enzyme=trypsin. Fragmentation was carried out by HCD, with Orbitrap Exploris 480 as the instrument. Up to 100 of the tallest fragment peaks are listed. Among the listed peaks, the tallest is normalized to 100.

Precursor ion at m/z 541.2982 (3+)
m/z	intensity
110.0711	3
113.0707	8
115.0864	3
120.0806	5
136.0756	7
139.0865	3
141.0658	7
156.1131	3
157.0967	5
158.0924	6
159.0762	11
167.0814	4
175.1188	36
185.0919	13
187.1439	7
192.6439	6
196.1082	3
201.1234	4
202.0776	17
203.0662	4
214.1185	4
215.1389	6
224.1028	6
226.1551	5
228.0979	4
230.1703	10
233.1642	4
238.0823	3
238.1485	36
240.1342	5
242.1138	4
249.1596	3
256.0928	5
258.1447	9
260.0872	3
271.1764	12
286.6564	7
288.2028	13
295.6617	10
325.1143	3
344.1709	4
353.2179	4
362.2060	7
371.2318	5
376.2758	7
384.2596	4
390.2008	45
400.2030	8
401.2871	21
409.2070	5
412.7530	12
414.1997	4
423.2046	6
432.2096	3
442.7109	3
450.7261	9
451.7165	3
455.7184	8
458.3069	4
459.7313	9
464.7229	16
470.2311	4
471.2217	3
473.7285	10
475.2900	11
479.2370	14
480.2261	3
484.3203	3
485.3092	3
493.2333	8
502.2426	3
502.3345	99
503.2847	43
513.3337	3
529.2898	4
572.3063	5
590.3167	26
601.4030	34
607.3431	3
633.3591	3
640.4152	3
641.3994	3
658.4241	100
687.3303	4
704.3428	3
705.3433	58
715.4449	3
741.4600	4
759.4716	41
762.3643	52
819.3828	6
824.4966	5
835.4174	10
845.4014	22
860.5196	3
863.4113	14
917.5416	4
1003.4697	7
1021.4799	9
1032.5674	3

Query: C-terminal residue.
That is arginine (R).

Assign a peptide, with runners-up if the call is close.
(+229.16)-C(+57.02)ISDGTTGVTLLR
Confidence: 0.99
Could also be: n/a

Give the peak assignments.
141.07 [internal GT-H2O], 157.10 [internal GV], 158.09 [y1-NH3], 159.08 [internal GT], 175.12 [y1], 187.14 [internal TL-CO], 201.12 [internal IS], 203.07 [internal SD], 215.14 [internal TL], 230.17 [tag ion], 240.13 [internal TGV-H2O], 258.14 [internal TGV], 260.09 [internal SDG], 271.18 [y2-NH3], 288.20 [y2], 362.21 [a1], 371.23 [y7-H2O^2+], 384.26 [y3-NH3], 390.20 [b1], 401.29 [y3], 475.29 [a2], 484.32 [y4-H2O], 485.31 [y4-NH3], 502.33 [y4], 503.28 [b2], 572.31 [b3-H2O], 590.32 [b3], 601.40 [y5], 640.42 [y6-H2O], 641.40 [y6-NH3], 658.42 [y6], 687.33 [b4-H2O], 705.34 [b4], 741.46 [y7-H2O], 759.47 [y7], 762.36 [b5], 835.42 [a6], 845.40 [b6-H2O], 860.52 [y8], 863.41 [b6], 917.54 [y9], 1003.47 [b8-H2O], 1021.48 [b8], 1032.57 [y10]